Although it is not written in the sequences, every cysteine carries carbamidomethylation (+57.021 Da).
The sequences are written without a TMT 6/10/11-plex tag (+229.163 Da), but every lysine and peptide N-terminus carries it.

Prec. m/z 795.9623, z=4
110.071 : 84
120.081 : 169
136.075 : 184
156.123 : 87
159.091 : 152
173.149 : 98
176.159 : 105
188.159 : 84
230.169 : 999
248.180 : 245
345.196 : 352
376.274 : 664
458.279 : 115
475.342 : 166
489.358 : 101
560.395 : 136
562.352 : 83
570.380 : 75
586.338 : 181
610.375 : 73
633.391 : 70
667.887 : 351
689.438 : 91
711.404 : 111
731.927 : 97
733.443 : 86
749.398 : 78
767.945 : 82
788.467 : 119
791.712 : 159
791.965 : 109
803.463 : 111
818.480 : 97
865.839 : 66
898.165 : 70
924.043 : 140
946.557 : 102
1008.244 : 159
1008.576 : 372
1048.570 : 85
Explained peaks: 376.274: y1 +K, 489.358: y2 +L, 560.395: y3 +A, 689.438: y4 +E, 818.480: y5 +E, 1048.570: y7 +TE, 731.927: y9++ +GK, 788.467: y10++ +L, 924.043: y13++ +SLA, 865.839: y17+++, 345.196: b1 +D, 458.279: b2 +I, 586.338: b3 +Q, 749.398: b4 +Y, 610.375: b6++ +LK, 667.887: b7++ +D, 711.404: b8++ +S, 767.945: b9++ +L, 803.463: b10++ +A, 898.165: b18+++, 791.712: prec-NH3++++, 136.075: imm Y, 230.169: tag ion, 791.965: prec-NH3++++ M+1
Top candidate: DIQYLKDSLALGKTEEEALK (prob. 0.99)
Mods: only the fixed ones
Formula: C132[13C]16H246N28[15N]4O43
Theoretical neutral mass: 3179.8465 Da
Matched intensity: 68%
Backbone bonds with an ion: 16 of 19
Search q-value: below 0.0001
Measured neutral mass: 3179.820 Da

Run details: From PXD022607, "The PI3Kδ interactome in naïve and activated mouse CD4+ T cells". The sample was prepared from Mus musculus. Sample conditions: material: CD4+ T cell blasts; extract: streptavidin affinity purification; mixed: p110δ-AviTag vs control pull-down, unstimulated vs TCR-stimulated. Protease for the digest: trypsin. The instrument was Q Exactive Plus, and the fragmentation method was HCD.